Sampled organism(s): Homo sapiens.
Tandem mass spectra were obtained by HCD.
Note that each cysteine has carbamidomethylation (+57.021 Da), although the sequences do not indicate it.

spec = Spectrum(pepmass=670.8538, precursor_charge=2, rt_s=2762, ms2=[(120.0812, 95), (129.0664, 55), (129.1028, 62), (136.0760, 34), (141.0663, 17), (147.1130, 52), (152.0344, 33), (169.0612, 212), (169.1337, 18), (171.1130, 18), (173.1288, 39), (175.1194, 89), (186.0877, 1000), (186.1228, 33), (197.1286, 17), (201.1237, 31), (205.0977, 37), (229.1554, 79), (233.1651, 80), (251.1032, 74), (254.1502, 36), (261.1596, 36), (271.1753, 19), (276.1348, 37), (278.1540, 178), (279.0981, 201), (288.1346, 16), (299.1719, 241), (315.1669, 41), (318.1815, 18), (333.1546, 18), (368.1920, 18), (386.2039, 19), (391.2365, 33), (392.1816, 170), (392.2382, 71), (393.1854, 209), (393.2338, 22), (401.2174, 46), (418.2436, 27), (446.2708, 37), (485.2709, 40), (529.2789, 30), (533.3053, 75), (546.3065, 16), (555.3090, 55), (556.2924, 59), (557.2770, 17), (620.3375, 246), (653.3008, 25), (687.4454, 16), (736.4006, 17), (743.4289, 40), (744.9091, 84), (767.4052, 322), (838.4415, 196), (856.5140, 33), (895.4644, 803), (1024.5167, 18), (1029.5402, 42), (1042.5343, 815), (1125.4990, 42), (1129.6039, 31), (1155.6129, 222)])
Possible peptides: {"GQIFGAFSSSAIR": "99%"}
Modified residues: none; Chemical formula: C60H93N17O18; Calculated monoisotopic mass: 1339.6884 Da; Precursor mass error: +3.4 ppm; Bond coverage: 9 of 12; From protein: TLD domain-containing protein 2 (TLDC2, A0PJX2); Species: Homo sapiens; Residues the ladder does not order: G1-Q2, S10-I12
Fragment ions:
immonium F 120.0812
int(GA) 129.0664
b2-17 169.0612
y1 175.1194
b2 186.0877
int(FG) 205.0977
int(IF-28) 233.1651
int(IF) 261.1596
a3 271.1753
int(FGA) 276.1348
b3 299.1719
int(IFG) 318.1815
y4 446.2708
y5 533.3053
b6-18 556.2924
b6-17 557.2770
y6 620.3375
y7 767.4052
y8 838.4415
y9 895.4644
y10-18 1024.5167
y10 1042.5343
y11 1155.6129